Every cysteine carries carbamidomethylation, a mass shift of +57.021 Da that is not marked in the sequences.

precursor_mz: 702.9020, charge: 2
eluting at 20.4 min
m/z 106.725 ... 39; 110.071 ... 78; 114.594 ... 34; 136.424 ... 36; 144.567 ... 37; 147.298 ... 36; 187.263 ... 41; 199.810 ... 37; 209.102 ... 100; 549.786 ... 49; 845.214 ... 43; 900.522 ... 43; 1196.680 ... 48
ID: HAGLTAHIVKTEK
Match probability: 60%
Other contenders: none of these (prob. 40%)
Neutral mass: 1403.789 Da
Assigned peaks:
| m/z | ion |
|---|---|
| 209.102 | b2 |
| 110.071 | imm. H |
| 1196.680 | y11 |
| 900.522 | b9 |

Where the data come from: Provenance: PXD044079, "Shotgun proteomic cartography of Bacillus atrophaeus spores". The origin of the sample is Bacillus atrophaeus ATCC 9372. Conditions of this sample: strain: ATCC 9372; material: spores; extract: SDS-PAGE single band, trypsin digest. The digestion used trypsin. Measurements were performed with Q Exactive HF as the instrument.